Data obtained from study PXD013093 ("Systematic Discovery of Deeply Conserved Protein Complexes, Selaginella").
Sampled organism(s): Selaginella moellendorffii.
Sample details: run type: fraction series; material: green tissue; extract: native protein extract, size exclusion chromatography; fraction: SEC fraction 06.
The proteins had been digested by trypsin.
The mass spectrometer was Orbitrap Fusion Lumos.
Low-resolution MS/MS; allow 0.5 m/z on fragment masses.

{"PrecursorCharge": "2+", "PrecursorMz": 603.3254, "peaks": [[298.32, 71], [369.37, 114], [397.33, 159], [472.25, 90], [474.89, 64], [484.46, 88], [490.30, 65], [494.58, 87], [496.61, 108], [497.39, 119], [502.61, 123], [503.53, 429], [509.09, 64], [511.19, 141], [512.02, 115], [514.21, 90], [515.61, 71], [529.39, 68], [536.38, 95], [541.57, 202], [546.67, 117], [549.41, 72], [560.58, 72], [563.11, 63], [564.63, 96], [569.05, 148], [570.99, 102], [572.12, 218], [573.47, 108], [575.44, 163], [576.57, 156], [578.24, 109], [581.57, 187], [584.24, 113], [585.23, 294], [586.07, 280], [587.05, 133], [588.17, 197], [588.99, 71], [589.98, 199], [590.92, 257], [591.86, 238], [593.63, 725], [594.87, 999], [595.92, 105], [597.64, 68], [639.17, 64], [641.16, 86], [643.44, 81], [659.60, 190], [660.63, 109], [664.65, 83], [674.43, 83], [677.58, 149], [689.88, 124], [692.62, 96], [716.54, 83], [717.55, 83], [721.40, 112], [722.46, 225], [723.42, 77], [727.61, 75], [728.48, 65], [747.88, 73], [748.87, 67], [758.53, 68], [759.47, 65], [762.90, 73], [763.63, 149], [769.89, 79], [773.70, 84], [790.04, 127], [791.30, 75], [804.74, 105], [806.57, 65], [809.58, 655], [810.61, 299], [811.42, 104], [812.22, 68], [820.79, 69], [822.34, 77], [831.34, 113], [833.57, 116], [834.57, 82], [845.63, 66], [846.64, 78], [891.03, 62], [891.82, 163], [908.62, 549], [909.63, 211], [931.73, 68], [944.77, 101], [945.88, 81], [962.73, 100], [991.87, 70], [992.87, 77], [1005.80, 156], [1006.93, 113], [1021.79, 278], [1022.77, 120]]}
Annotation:
b(3) 298.32
b(5) 484.46
y(5) 575.44
y(6) 722.46
y(6) 13C 723.42
y(7) 809.58
y(7) 13C 810.61
b(8) 833.57
y(8) 908.62
y(8) 13C 909.63
b(9) 962.73
y(9) 1021.79
y(9) 13C 1022.77
Likeliest peptide: LAIVSFSDEPK - 0.99
Modifications: none | Molecular formula: C55H88N12O18 | Theoretical neutral mass: 1204.6340 Da | Precursor mass error: +1.9 ppm | Matched intensity: 21% | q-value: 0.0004 | Order taken from the database: L1-A2, S7-D8, P10-K11